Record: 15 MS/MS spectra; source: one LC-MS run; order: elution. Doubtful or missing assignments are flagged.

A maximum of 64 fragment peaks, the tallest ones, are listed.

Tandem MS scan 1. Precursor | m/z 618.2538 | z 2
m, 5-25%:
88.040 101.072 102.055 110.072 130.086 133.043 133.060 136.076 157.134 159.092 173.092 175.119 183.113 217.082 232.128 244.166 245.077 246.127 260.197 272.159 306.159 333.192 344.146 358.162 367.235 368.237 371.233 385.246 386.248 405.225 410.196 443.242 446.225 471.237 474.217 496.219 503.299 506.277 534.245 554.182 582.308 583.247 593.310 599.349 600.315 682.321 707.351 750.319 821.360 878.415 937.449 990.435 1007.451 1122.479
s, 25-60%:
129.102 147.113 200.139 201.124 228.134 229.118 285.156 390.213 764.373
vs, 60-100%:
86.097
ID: DEGDHVFC[+57.0215]EK (highly likely, 85%)
Mods: carbamidomethylation on C8 | Molecular formula: C51H74N14O20S | Mass error: +0.5 ppm | Explained intensity: 20% | Taxon: Giardia intestinalis
What each peak is: 88.040: a1; 102.055: immonium E; 110.072: immonium H; 129.102: y1-18; 130.086: y1-17; 133.043: immonium C(cam); 147.113: y1; 217.082: a2; 245.077: b2; 410.196: y6^2; 496.219: y8^2; 554.182: b5; 583.247: y4; 682.321: y5

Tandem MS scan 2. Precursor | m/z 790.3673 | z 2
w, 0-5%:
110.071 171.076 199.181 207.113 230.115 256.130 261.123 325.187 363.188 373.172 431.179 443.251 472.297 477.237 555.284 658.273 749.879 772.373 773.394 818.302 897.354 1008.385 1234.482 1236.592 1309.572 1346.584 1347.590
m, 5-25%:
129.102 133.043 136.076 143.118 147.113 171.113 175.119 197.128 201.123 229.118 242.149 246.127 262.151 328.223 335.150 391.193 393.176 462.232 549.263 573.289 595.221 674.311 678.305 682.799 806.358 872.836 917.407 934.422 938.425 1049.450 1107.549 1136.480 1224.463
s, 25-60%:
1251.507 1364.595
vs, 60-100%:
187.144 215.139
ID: TILDSDQQESAESR with an M+1 precursor (almost certain, 99%)
Mods: none | Molecular formula: C62H103N19O29 | Explained intensity: 63% | Taxon: Giardia intestinalis
What each peak is: 175.119: y1; 187.144: a2; 197.128: b2-18; 201.123: int LD-28; 215.139: b2; 229.118: int LD; 262.151: y2; 328.223: b3; 391.193: y3; 431.179: int LDSD; 443.251: b4; 462.232: y4; 549.263: y5; 678.305: y6; 682.799: y12^2; 806.358: y7; 934.422: y8; 1049.450: y9; 1136.480: y10; 1234.482: y11-17; 1251.507: y11; 1346.584: y12-18; 1347.590: y12-18 M+1; 1364.595: y12

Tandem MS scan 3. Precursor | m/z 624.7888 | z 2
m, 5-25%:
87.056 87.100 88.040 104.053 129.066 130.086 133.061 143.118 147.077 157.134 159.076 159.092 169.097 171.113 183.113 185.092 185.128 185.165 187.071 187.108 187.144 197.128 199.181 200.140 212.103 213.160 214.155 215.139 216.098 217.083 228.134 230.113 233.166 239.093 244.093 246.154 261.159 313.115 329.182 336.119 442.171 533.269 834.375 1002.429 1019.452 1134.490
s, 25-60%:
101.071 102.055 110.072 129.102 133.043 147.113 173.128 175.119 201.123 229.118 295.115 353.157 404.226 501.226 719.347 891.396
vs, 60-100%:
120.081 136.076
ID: LDQGDWESAAR with an M+1 precursor (almost certain, 99%)
Mods: none | Molecular formula: C52H78N16O20 | Explained intensity: 33% | Taxon: Giardia intestinalis
What each peak is: 88.040: immonium D; 101.071: immonium Q; 102.055: immonium E; 159.092: immonium W; 175.119: y1; 201.123: a2; 212.103: int SAA-18; 229.118: b2; 230.113: int SAA; 246.154: y2; 329.182: a3; 404.226: y4; 501.226: y9-18^2; 533.269: y5; 719.347: y6; 834.375: y7; 891.396: y8; 1019.452: y9; 1134.490: y10

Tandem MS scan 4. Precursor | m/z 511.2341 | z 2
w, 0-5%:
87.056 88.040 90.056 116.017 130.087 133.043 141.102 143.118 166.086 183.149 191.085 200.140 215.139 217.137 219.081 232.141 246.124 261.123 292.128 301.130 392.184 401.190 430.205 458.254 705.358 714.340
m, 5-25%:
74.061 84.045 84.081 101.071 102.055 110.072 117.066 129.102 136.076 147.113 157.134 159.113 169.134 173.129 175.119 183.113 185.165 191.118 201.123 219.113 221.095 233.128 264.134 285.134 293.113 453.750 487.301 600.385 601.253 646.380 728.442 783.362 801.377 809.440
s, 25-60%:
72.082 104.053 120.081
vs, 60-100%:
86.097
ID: HFVGC[+57.0215]LSMA (about even, 50%)
What each peak is: 72.082: immonium V; 86.097: immonium L/I; 90.056: y1; 104.053: immonium M; 110.072: immonium H; 120.081: immonium F; 133.043: immonium C(cam); 173.129: int LS-28; 183.113: int LS-18; 191.085: int SM-28; 201.123: int LS; 219.081: int SM; 221.095: y2; 285.134: b2; 292.128: b5-18^2; 301.130: b5^2; 392.184: b7-18^2; 401.190: b7^2; 601.253: b5; 714.340: b6; 783.362: b7-18; 801.377: b7

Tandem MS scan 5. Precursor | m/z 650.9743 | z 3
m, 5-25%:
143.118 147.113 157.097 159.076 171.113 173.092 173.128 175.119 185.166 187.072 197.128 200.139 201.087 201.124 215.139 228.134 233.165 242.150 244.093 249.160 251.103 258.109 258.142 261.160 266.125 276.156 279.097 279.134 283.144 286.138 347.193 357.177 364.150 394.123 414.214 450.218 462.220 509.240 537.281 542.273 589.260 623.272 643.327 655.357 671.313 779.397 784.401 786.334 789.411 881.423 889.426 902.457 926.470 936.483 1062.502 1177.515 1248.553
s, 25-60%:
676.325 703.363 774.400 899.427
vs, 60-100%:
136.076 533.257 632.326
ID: IYHQLEDYDAAVADAEK (almost certain, 99%)
Mods: none | Molecular formula: C86H127N21O31 | Mass error: +0.2 ppm | Explained intensity: 72% | Taxon: Giardia intestinalis | Cleavage: one end was not made by the enzyme
What each peak is: 136.076: immonium Y; 143.118: int AV-28; 147.113: y1; 159.076: int DA-28; 171.113: int AV; 173.092: int AE-28; 187.072: int DA; 201.087: int AE; 242.150: int QL; 249.160: a2; 251.103: int DY-28; 258.109: int DAA; 258.142: y2-18; 266.125: int HQ; 276.156: y2; 279.097: int DY; 286.138: int VAD; 347.193: y3; 357.177: int DAAV; 394.123: int DYD; 414.214: b3; 450.218: b7^2; 462.220: y4; 533.257: y5; 542.273: b4; 589.260: b9^2; 632.326: y6; 655.357: b5; 703.363: y7; 774.400: y8; 784.401: b6; 881.423: b7-18; 889.426: y9; 899.427: b7; 1177.515: b9; 1248.553: b10

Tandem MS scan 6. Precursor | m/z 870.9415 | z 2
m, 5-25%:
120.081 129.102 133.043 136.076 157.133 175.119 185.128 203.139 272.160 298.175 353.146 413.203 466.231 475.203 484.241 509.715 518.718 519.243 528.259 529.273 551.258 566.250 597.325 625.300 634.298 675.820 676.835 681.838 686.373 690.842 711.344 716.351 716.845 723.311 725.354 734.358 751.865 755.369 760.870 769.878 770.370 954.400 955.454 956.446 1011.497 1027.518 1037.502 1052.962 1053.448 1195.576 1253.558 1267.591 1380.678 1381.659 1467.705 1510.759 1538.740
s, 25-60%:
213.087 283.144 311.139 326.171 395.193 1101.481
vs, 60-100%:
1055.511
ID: VSEGRPEQATPDLSALA (highly likely, 90%)
Mods: none | Molecular formula: C73H121N21O28 | Mass error: -0.3 ppm | Explained intensity: 51% | Taxon: Giardia intestinalis | Cleavage: one end was not made by the enzyme
What each peak is: 185.128: y2-18; 203.139: y2; 272.160: int LSA; 326.171: int PDL; 413.203: int PDLS; 484.241: int PDLSA; 528.259: b10^2; 529.273: b5; 597.325: int PDLSAL; 625.300: b12-18^2; 634.298: b12^2; 681.838: b13-18^2; 686.373: y7; 690.842: b13^2; 725.354: b14-18^2; 734.358: b14^2; 755.369: b7; 760.870: b15-18^2; 769.878: b15^2; 1027.518: a10; 1037.502: b10-18; 1055.511: b10; 1195.576: y12-17; 1267.591: b12; 1380.678: b13; 1467.705: b14; 1510.759: a15; 1538.740: b15

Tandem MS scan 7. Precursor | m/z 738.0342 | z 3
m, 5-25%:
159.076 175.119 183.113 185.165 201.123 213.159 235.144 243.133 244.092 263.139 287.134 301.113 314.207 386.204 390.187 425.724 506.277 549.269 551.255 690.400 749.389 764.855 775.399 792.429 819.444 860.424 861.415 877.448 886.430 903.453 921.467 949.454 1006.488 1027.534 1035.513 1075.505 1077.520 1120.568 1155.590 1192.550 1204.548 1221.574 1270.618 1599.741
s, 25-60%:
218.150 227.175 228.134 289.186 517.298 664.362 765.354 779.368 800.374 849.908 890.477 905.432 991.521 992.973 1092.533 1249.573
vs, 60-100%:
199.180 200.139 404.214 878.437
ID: ILSAQVAEEDQHAEALSMLR with an M+1 precursor (more likely than not, 80%); or ILSAQ[+0.9840]VAEEDQHAEALSMLR (less likely, 10%)
Taxon: Giardia intestinalis
What each peak is for the first candidate: 175.119: y1; 199.180: a2; 227.175: b2; 287.134: int SAQ; 314.207: b3; 386.204: int SAQV; 506.277: y4; 690.400: y6; 764.855: y13^2; 765.354: y13^2 M+1; 800.374: y14^2; 819.444: y7; 849.908: y15^2; 890.477: y8; 905.432: y16-17^2; 949.454: y17^2; 992.973: y18^2; 1027.534: y9; 1155.590: y10; 1270.618: y11; 1599.741: y14

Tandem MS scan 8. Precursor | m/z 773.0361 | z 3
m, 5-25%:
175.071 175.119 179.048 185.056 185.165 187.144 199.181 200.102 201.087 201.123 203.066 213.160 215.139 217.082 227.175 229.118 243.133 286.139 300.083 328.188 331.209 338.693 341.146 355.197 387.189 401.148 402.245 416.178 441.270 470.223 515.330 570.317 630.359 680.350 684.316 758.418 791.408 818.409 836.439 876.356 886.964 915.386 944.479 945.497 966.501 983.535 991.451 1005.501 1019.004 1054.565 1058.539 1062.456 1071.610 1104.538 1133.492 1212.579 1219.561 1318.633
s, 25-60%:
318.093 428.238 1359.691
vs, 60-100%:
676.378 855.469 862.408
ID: VADTPMGDQFAEAQPQDLAGVR with an M+1 precursor (almost certain, 99%)
Mods: none | Molecular formula: C98H154N28O35S | Explained intensity: 32% | Taxon: Giardia intestinalis
What each peak is: 175.119: y1; 286.139: b3; 331.209: y3; 341.146: int PQD; 387.189: b4; 401.148: int PMGD; 402.245: y4; 428.238: y8^2; 515.330: y5; 630.359: y6; 758.418: y7; 855.469: y8; 915.386: b9; 966.501: y9-17; 983.535: y9; 1054.565: y10; 1062.456: b10; 1133.492: b11

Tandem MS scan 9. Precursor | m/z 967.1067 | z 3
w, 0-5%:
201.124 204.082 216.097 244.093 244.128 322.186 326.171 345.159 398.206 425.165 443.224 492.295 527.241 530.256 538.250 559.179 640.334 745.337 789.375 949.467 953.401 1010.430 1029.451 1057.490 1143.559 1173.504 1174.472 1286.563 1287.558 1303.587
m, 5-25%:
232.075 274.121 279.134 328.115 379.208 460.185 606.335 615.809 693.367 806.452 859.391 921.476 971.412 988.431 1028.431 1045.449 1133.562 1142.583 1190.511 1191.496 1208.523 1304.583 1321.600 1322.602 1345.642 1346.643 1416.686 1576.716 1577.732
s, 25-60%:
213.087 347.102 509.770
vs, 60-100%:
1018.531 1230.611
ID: LSGANSSQNEGYLC[+57.0215]ADPDPDLSNIGFR with an M+2 precursor (almost certain, 99%)
Mods: carbamidomethylation on C14 | Molecular formula: C121H185N35O46S | Explained intensity: 90% | Taxon: Giardia intestinalis
What each peak is: 201.124: b2; 204.082: int C[+57.0215]A-28; 213.087: int DP; 216.097: int SQ; 232.075: int C[+57.0215]A; 244.093: int NE; 274.121: int LC[+57.0215]; 322.186: y2; 326.171: int PDL; 328.115: int DPD; 345.159: int LC[+57.0215]A; 347.102: int C[+57.0215]AD; 379.208: y3; 425.165: int DPDP; 443.224: b5; 460.185: int LC[+57.0215]AD; 492.295: y4; 509.770: y9^2; 530.256: b6; 538.250: int PDPDL; 606.335: y5; 615.809: y11^2; 640.334: int PDLSNI; 693.367: y6; 806.452: y7; 859.391: b9; 921.476: y8; 971.412: b10-17; 988.431: b10; 1018.531: y9; 1028.431: b11-17; 1045.449: b11; 1133.562: y10; 1190.511: b12-18; 1191.496: b12-17; 1208.523: b12; 1230.611: y11; 1303.587: b13-18; 1304.583: b13-17; 1321.600: b13; 1322.602: b13 M+1; 1345.642: y12; 1346.643: y12 M+1; 1416.686: y13; 1576.716: y14; 1577.732: y14 M+1

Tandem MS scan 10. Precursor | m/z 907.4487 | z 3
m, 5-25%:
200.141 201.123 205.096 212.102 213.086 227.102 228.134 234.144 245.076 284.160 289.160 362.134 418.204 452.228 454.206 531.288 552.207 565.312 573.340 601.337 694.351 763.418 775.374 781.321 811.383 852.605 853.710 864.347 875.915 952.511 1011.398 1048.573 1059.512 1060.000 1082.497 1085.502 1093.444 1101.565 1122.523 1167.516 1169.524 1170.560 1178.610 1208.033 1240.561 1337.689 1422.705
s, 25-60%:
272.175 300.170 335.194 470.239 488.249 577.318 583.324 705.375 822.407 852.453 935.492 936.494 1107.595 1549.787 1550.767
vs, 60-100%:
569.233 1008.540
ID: WISTIPNNQDPDTEVGVFQEITSK with an M+2 precursor (highly likely, 95%)
Mods: none | Molecular formula: C120H184N30O42 | Explained intensity: 52% | Taxon: Giardia intestinalis
What each peak is: 201.123: int IS; 212.102: int PN; 213.086: int DP; 234.144: y2; 272.175: a2; 289.160: y5^2; 300.170: b2; 335.194: y3; 454.206: int PNNQ; 470.239: b4-18; 488.249: b4; 569.233: int PNNQD; 573.340: a5; 577.318: y5; 583.324: b5-18; 601.337: b5; 705.375: y6; 852.453: y7; 1008.540: y9; 1059.512: y19^2; 1107.595: y10; 1337.689: y12; 1549.787: y14

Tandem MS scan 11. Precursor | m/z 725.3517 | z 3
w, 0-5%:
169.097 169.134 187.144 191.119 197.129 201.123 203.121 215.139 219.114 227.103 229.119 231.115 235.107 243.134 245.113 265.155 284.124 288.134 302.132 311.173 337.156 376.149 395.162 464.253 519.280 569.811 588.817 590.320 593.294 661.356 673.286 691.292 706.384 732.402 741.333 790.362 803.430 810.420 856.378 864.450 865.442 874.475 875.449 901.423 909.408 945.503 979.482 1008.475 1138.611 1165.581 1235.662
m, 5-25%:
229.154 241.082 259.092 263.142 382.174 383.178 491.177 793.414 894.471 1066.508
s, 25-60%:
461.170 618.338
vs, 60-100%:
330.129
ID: FAPYDDSLVVSDASLESVMK with an M+1 precursor (highly likely, 90%)
Mods: none | Molecular formula: C96H149N21O34S | Explained intensity: 11% | Taxon: Giardia intestinalis
What each peak is: 191.119: a2; 219.114: b2; 464.253: y4; 593.294: y5; 706.384: y6; 793.414: y7; 864.450: y8; 909.408: b8; 979.482: y9; 1008.475: b9; 1066.508: y10; 1165.581: y11

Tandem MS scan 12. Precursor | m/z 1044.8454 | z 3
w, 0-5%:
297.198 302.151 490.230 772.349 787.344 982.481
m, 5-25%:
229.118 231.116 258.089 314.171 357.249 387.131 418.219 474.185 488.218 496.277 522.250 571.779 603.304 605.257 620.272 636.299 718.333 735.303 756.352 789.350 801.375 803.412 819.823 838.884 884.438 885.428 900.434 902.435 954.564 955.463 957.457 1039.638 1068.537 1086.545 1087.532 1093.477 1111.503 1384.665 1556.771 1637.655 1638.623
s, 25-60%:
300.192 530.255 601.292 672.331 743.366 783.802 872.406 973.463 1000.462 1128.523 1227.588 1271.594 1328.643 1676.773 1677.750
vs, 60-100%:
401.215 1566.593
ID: EIAMEQSIALPSSFADLTVQQEAAAEPER with an M+1 precursor (almost certain, 99%)
Mods: none | Molecular formula: C134H215N35O49S | Explained intensity: 47% | Taxon: Giardia intestinalis
What each peak is: 229.118: int DL; 314.171: b3; 401.215: y3; 490.230: int PSSFA; 530.255: y4; 601.292: y5; 605.257: int PSSFAD; 672.331: y6; 743.366: y7; 789.350: b7; 872.406: y8; 902.435: b8; 955.463: b9-18; 973.463: b9; 1000.462: y9; 1068.537: b10-18; 1086.545: b10; 1111.503: y10-17; 1128.523: y10; 1227.588: y11; 1328.643: y12; 1556.771: y14

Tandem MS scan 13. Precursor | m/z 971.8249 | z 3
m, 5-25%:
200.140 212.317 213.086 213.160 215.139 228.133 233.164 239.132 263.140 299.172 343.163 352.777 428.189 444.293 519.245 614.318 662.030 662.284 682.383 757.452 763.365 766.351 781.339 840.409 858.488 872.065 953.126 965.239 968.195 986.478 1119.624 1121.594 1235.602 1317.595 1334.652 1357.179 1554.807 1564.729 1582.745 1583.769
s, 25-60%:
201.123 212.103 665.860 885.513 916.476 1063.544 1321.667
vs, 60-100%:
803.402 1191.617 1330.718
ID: SLASDVNIAHLAEC[+57.0215]TPNFSGAELAGLVR with an M+1 precursor (highly likely, 90%)
Mods: carbamidomethylation on C14 | Molecular formula: C125H202N36O42S | Explained intensity: 37% | Taxon: Giardia intestinalis
What each peak is: 201.123: b2; 299.172: int NIA; 444.293: y4; 665.860: y13^2; 757.452: y7; 840.409: b16^2; 885.513: y9; 1119.624: y11; 1121.594: b11; 1321.667: b13; 1330.718: y13; 1564.729: b15-18; 1582.745: b15

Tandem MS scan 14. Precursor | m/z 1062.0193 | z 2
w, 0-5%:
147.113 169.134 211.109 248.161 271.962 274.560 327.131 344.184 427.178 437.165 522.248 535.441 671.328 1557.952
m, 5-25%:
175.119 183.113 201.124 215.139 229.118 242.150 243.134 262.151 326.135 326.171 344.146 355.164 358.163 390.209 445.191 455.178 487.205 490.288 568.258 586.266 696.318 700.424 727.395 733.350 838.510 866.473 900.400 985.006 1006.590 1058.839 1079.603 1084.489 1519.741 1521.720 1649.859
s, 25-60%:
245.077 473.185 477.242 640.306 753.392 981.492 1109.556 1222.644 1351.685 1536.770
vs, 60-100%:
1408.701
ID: EVDELQGELQDILYSQSR with an M+1 precursor (almost certain, 99%)
Mods: none | Molecular formula: C90H144N24O35 | Explained intensity: 82% | Taxon: Giardia intestinalis
What each peak is: 175.119: y1; 201.124: a2; 211.109: b2-18; 215.139: int EL-28; 229.118: b2; 242.150: int LQ; 243.134: int EL; 245.077: int DE; 262.151: y2; 326.135: b3-18; 344.146: b3; 358.163: int DEL; 390.209: y3; 445.191: a4; 455.178: b4-18; 473.185: b4; 477.242: y4; 568.258: b5-18; 586.266: b5; 640.306: y5; 696.318: b6-18; 753.392: y6; 866.473: y7; 900.400: b8; 981.492: y8; 1109.556: y9; 1222.644: y10; 1351.685: y11; 1408.701: y12; 1519.741: y13-17; 1536.770: y13; 1649.859: y14

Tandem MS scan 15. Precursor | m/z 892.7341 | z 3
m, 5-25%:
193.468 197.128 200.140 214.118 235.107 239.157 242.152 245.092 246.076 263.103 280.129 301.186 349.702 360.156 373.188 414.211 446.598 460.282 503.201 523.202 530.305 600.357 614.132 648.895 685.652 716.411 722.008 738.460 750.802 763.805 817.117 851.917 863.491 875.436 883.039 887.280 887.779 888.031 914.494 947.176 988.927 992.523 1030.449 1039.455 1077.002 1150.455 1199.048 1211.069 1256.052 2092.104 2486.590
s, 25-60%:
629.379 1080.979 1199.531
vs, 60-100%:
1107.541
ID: RYPIVSFEDPFDEEDHTTFANF (highly likely, 90%)
Mods: none | Molecular formula: C123H166N28O40 | Mass error: -0.4 ppm | Explained intensity: 44% | Taxon: Giardia intestinalis | Cleavage: one end was not made by the enzyme
What each peak is: 235.107: int SF; 263.103: y2-17; 280.129: y2; 349.702: b6-18^2; 360.156: int DPF; 530.305: b4; 629.379: b5; 716.411: b6; 863.491: b7; 988.927: b16^2; 992.523: b8; 1030.449: b17-18^2; 1039.455: b17^2; 1080.979: b18-18^2; 1107.541: b9; 1199.048: b20^2; 1256.052: b21^2

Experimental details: The sample comes from Giardia lamblia ATCC 50803. Sample conditions: material: trophozoite cells; medium: TYI-S-33; strain: WB-C6; genotype: parental, metronidazole sensitive. Protein cleavage by trypsin. Which instrument and fragmentation? Q Exactive Plus and HCD.